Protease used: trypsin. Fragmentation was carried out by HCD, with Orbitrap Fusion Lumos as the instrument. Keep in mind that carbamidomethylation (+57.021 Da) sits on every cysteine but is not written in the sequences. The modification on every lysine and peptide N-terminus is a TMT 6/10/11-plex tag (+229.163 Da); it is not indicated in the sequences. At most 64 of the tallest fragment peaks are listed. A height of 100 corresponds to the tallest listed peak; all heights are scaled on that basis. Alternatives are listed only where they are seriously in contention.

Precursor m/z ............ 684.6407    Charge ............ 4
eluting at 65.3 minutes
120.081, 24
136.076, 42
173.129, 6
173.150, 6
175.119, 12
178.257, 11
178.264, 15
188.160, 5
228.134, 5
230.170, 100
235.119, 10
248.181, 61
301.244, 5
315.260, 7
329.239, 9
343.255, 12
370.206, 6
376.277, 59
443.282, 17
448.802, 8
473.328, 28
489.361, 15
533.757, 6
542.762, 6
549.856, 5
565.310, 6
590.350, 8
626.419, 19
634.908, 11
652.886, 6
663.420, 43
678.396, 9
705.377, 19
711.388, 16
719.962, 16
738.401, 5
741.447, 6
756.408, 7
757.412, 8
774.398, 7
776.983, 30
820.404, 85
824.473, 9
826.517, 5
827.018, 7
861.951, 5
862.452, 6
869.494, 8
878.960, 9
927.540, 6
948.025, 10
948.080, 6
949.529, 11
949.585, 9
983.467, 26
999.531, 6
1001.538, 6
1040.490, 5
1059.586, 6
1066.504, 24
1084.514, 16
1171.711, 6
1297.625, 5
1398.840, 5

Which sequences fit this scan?
#1 VNFDDYTVNLGGLKDHIK | confident, 99%

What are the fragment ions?
376.28 = y1; 489.36 = y2; 626.42 = y3; 741.45 = y4; 549.86 = y5 2+; 634.91 = y7 2+; 663.42 = y8 2+; 719.96 = y9 2+; 776.98 = y10 2+; 826.52 = y11 2+; 329.24 = b1; 443.28 = b2; 590.35 = b3; 705.38 = b4; 820.40 = b5; 983.47 = b6; 1084.51 = b7; 1297.63 = b9; 1066.50 = b7-H2O; 301.24 = a1; 228.13 = int(NL); 120.08 = immonium F; 136.08 = immonium Y; 230.17 = whole tag; 827.02 = y11 2+ 13C

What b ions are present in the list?
b1, b2, b3, b4, b5, b6, b7 and b9.

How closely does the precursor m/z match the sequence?
m/z calculated: 684.6388. Resulting error: +2.7 ppm.

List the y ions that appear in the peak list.
y1, y2, y3, y4, y5, y7, y8, y9, y10 and y11.

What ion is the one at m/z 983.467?
m/z 983.467, ion b6, the first 6 residues (VNFDDY), charge 1+.